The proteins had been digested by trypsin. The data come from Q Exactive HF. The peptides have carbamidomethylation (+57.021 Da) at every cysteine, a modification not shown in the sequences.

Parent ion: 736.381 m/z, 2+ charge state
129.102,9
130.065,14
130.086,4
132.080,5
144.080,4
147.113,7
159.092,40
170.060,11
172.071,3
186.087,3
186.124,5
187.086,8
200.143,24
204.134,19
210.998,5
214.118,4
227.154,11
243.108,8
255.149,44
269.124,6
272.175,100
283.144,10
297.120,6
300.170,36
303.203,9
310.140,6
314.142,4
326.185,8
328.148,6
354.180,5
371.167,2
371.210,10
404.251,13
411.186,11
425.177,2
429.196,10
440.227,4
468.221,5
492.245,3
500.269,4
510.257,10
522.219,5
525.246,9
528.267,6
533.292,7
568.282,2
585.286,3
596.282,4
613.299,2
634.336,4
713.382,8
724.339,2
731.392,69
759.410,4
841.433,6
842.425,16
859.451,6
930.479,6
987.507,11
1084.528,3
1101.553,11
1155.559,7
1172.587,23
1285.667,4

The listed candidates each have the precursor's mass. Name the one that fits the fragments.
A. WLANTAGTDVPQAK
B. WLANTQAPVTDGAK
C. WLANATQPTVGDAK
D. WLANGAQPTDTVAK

Answer: D
Totals of matched b and y ions: 7 for A, 7 for B, 7 for C and 12 for D.

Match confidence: 99%
Annotation:
272.18: a2
731.39: y7
159.09: imm W
300.17: b2
1172.59: y12
842.43: y8-NH3
987.51: y10
1101.55: y11
371.21: b3
129.10: y1-H2O
525.25: b5-NH3
243.11: internal-ANG
713.38: y7-H2O
147.11: y1
533.29: y5
930.48: y9
859.45: y8
841.43: y8-H2O
354.18: internal-GAQP
468.22: b4-NH3
596.28: b6-NH3
1285.67: y13
130.09: y1-NH3
634.34: y6
1084.53: y11-NH3
585.29: internal-PTDTVA
172.07: internal-NG
186.09: internal-AN
371.17: internal-NGAQ
724.34: b7-NH3